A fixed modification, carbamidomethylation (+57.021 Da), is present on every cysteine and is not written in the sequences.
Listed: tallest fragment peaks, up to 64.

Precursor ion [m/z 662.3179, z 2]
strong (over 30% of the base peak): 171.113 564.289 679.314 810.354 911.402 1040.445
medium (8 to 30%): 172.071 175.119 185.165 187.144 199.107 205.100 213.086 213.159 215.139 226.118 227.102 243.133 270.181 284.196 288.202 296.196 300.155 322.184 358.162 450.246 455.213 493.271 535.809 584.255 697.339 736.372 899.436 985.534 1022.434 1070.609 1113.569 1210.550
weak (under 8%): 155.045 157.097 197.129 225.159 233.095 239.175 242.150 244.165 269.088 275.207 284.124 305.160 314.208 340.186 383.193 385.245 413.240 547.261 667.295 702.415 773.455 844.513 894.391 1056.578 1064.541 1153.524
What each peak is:
175.119  y1
322.184  y2
450.246  y4
564.289  y5
679.314  y6
810.354  y7
911.402  y8
1040.445  y9
1153.524  y10
1210.550  y11
171.113  b2
284.196  b3
413.240  b4
305.160  y2-NH3
547.261  y5-NH3
1022.434  y9-H2O
385.245  a4
172.071  int NG
205.100  int TM-CO
215.139  int LE-CO
233.095  int TM
243.133  int LE
300.155  int GLE
First choice: LGLETMDNGAFR, 0.99
Modified residues: none; Elemental formula: C56H90N16O19S; Calculated monoisotopic mass: 1322.6289 Da; Explained intensity: 60%; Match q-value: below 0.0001; Protein's organism: Ruegeria pomeroyi

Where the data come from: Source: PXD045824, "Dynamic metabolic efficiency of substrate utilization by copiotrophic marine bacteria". Organisms in this study: Alteromonas macleodii and Ruegeria pomeroyi DSS-3. Sample conditions: strain: DSS-3; material: cells; medium: acetate. Digest: trypsin. Instrument | Orbitrap Fusion.